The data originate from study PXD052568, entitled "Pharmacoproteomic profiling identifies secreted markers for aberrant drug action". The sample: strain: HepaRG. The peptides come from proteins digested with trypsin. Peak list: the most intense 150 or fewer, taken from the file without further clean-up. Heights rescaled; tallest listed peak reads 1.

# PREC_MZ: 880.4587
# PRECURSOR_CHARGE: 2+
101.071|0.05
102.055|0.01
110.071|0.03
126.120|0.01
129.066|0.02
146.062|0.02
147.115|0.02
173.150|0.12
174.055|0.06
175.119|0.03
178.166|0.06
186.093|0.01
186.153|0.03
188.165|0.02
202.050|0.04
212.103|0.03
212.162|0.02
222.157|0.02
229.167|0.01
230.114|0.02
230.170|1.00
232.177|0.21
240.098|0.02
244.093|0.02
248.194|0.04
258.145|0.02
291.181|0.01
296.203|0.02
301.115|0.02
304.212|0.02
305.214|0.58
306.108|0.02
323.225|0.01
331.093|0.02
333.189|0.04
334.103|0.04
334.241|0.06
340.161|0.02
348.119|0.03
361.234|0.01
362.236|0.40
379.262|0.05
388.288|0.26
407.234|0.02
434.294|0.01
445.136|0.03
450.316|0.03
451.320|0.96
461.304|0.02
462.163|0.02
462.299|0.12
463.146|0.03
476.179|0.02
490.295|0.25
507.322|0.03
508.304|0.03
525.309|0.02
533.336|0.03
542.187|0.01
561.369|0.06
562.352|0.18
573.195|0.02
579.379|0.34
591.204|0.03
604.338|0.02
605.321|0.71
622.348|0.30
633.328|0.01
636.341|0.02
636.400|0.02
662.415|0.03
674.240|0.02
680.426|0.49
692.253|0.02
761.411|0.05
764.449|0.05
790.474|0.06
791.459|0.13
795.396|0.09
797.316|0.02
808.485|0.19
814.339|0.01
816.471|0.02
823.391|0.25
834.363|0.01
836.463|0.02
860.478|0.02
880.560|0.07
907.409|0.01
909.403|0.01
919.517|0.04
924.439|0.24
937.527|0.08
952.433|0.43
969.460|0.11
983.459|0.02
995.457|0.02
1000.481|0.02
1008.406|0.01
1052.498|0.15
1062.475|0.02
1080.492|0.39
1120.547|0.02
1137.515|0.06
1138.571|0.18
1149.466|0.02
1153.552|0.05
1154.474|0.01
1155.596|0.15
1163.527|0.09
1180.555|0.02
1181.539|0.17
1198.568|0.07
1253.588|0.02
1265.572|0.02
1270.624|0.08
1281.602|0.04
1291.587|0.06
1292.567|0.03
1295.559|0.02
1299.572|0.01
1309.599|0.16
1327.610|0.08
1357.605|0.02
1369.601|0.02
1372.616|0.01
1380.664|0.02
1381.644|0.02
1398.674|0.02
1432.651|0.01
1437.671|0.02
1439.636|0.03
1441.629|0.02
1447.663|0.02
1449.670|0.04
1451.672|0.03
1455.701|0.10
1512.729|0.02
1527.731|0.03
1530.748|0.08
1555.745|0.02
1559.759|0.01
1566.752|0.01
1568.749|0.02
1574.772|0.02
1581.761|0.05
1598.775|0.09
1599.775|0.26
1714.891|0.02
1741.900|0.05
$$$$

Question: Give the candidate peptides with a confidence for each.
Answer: (tmtpro)-GQDW(diox)EQTQK(tmtpro) (good, 90%)

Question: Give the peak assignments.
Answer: y_1 = 451.320, b_3 = 605.321, tag ion = 305.214, y_3 = 680.426, b_5 = 952.433, b_1 = 362.236, b_6 = 1080.492, y_2 = 579.379, b_2 = 490.295, b_4 = 823.391, a_5 = 924.439, y_4 = 808.485, y_6-NH3 = 1138.571, y_2-NH3 = 562.352, b_7 = 1181.539, b_8 = 1309.599, y_6 = 1155.596, a_6 = 1052.498, y_4-NH3 = 791.459, a_2 = 462.299, b_7-H2O = 1163.527, a_4 = 795.396, y_7 = 1270.624, y_5 = 937.527, b_8-H2O = 1291.587, y_4-H2O = 790.474, a_1 = 334.241, y_2-H2O = 561.369, a_7 = 1153.552, immonium Q = 101.071, y_5-H2O = 919.517, a_8 = 1281.602, internal DW(diox) = 334.103, b_8-NH3 = 1292.567, internal QDW(diox)E = 591.204, internal DW(diox)E = 463.146, internal QT-H2O = 212.103, internal W(diox)E = 348.119, internal DW(diox)E-H2O = 445.136, y_3-H2O = 662.415, internal QT = 230.114, internal QD = 244.093, y_8 = 1398.674, b_6-H2O = 1062.475, internal QDW(diox) = 462.163, internal W(diox)EQ = 476.179, y_7-NH3 = 1253.588, y_8-NH3 = 1381.644, y_8-H2O = 1380.664, internal DW(diox)-CO = 306.108, tag reporter = 126.120, immonium E = 102.055, y_1-NH3 = 434.294

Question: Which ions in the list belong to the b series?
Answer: b1, b2, b3, b4, b5, b6, b7 and b8.

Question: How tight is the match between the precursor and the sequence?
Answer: Referenced to the computed m/z of 880.4590, the error is -0.3 ppm.

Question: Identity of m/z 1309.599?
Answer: It is b_8 at m/z 1309.599: the first 8 residues (GQDWEQTQ), charge 1+.